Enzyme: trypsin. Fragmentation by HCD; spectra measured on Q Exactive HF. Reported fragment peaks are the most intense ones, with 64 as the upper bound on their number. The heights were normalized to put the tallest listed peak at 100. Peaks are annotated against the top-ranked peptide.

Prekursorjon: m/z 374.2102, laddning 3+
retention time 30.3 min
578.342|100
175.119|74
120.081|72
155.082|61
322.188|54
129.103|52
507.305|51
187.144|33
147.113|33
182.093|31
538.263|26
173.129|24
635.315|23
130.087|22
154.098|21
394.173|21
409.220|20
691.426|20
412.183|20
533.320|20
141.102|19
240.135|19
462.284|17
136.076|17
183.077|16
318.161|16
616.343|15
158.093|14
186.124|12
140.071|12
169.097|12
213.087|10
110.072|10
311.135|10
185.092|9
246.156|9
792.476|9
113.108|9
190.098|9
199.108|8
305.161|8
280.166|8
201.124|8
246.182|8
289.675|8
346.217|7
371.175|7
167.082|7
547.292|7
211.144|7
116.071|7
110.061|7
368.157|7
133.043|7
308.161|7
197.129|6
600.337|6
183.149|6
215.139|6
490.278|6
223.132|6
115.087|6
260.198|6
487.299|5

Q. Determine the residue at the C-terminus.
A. Arginine (R).

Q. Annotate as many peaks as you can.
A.
175.12 → y1
322.19 → y2
507.31 → y3
578.34 → y4
289.68 → y4^2+
691.43 → y5
346.22 → y5^2+
792.48 → y6
158.09 → y1-NH3
305.16 → y2-NH3
490.28 → y3-NH3
182.09 → b2-H2O
183.08 → b2-NH3
311.14 → b3-H2O
412.18 → b4-H2O
187.14 → internal TL-CO
197.13 → internal TL-H2O
215.14 → internal TL
120.08 → imm. F

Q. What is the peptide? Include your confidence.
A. QAETLAK[Carbamidomethyl]FR, 90%

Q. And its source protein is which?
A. SEC14-like 3 (S. cerevisiae) (Sec14l3, Q5SQ27), residues 12 to 20.

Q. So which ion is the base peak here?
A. At m/z 578.342: y4, corresponding to the last 4 residues (AKFR), charge 1+.

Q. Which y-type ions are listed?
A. y1, y2, y3, y4, y5 and y6.

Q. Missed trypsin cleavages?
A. None.